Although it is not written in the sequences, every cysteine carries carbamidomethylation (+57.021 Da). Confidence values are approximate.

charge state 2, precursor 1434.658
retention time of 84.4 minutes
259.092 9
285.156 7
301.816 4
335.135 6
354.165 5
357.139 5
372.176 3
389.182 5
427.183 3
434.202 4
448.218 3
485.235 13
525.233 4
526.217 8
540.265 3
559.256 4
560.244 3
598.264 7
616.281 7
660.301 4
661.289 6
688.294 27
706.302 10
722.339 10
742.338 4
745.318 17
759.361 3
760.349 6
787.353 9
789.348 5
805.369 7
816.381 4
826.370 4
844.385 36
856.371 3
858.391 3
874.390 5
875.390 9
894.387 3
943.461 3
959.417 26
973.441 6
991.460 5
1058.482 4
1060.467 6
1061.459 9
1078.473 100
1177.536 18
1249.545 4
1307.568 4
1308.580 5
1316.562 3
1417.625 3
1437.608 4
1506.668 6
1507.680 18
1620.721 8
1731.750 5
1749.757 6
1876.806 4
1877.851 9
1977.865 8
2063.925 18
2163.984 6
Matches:
1. EEIGNYVSVEELAEEVPSGDKMEVDT (prob. 90%)
Mods: none
Calculated mass: 2867.2906 Da
Matched intensity: 62%
Bonds covered: 11 of 25
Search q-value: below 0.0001
Protein match: proteasome endopeptidase complex (SMACR_04903, A0A8S8ZRG3)
Position in protein: 249-274
Taxon: Sordaria macrospora
What each peak is: y6 = 722.339, y8 = 894.387, y10 = 1078.473, y11 = 1177.536, y14 = 1506.668, y17 = 1877.851, y19 = 2063.925, b2 = 259.092, b3 = 372.176, b6 = 706.302, b7 = 805.369, b9 = 991.460, b11 = 1249.545, y10-H2O = 1060.467, y10-NH3 = 1061.459, y13-H2O = 1417.625, y14-NH3++ = 745.318, y16-NH3 = 1731.750, b3-H2O = 354.165, b5-H2O = 525.233, b5-NH3 = 526.217, b6-H2O = 688.294, b7-H2O = 787.353, b8-H2O = 874.390, b8-NH3 = 875.390, internal IGN = 285.156, internal GNY = 335.135, internal PSGD = 357.139, internal KME = 389.182, internal GNYV = 434.202, internal IGNY = 448.218, internal PSGDK = 485.235

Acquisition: Derived from Sordaria macrospora. Recorded for this sample: strain: R19027 (wild type); genotype: wild type; genome: PRJNA391581; material: mycelium; time: 7 days; medium: BMM liquid medium; method: trypsin digestion, pH 8. Proteolytic enzyme: trypsin.